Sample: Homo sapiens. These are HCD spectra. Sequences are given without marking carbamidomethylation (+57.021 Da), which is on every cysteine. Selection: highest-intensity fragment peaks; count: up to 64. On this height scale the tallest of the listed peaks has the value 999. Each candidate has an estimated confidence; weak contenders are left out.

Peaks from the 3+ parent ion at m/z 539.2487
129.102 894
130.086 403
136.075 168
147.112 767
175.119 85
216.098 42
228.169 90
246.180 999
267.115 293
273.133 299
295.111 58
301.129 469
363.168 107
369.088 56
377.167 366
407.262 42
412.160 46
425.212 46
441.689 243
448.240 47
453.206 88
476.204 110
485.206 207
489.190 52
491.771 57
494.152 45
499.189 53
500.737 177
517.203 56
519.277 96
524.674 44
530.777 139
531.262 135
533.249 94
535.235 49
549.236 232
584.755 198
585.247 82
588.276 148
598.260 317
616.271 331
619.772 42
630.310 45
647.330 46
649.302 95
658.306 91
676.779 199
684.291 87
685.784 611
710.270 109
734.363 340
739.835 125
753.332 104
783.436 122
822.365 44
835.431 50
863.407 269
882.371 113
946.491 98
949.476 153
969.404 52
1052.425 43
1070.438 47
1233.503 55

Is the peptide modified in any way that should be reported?
No, none.

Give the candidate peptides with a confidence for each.
HYESVHESQASDVK (confident, 99%)

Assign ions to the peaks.
246.180 → y2
129.102 → y1-H2O
147.112 → y1
685.784 → b12++
301.129 → b2
130.086 → y1-NH3
377.167 → b6++
734.363 → y7
616.271 → b5
598.260 → b5-H2O
273.133 → a2
863.407 → y8
441.689 → b7++
549.236 → b9++
485.206 → b8++
676.779 → b12-H2O++
584.755 → b10++
500.737 → y9++
136.075 → Imm-Y
588.276 → a5
739.835 → y13++
882.371 → b7
476.204 → b8-H2O++
753.332 → b6
519.277 → y5
649.302 → y12-H2O++
533.249 → precursor-H2O+++
658.306 → y12++
228.169 → y2-H2O
453.206 → internal-ESVH
517.203 → b4
499.189 → b4-H2O
969.404 → b8
448.240 → y4
412.160 → b3-H2O
647.330 → y6
630.310 → y6-NH3
216.098 → internal-SQ

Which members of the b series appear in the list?
b2, b4, b5, b6, b7, b8, b9, b10 and b12.